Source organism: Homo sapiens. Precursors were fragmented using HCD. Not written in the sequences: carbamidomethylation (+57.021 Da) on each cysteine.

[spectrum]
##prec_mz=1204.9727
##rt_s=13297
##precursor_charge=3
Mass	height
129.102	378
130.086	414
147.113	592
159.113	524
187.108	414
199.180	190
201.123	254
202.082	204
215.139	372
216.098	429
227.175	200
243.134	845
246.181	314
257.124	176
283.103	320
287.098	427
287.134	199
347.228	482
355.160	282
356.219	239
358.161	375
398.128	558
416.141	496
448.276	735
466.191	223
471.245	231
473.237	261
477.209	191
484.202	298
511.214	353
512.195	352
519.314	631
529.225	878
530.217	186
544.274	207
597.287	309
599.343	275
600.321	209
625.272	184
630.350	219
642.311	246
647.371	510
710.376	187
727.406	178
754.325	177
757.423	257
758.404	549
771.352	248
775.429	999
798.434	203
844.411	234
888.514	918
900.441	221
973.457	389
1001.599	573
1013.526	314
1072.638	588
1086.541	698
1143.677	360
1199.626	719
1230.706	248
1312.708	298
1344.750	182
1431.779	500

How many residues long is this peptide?
Residue count: 34.

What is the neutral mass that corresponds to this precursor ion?
Subtract 1.00728 from the m/z and multiply the result by 3: 3611.896 Da.

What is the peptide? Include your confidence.
SVSQAQKDELILEGNDIELVSNSAALIQQATTVK - near certain, 99%

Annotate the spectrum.
129.102  y1-H2O
130.086  y1-NH3
147.113  y1
159.113  a2
187.108  b2
199.180  LI-CO internal
201.123  TV internal
202.082  SN internal
215.139  EL-CO internal
216.098  SQ internal
227.175  LI internal
243.134  EL internal
246.181  y2
257.124  QQ internal
287.098  GND internal
287.134  SQA internal
347.228  y3
356.219  ELI internal
358.161  DEL internal
416.141  EGND internal
448.276  y4
471.245  DELI internal
473.237  b5
519.314  y5
600.321  b11++
630.350  y6-NH3
647.371  y6
757.423  y7-H2O
758.404  y7-NH3
775.429  y7
844.411  b8
888.514  y8
973.457  b9
1001.599  y9
1072.638  y10
1086.541  b10
1143.677  y11
1199.626  b11
1230.706  y12
1312.708  b12
1344.750  y13
1431.779  y14

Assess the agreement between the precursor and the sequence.
The calculated m/z comes out at 1204.9704, for an error of +1.9 ppm.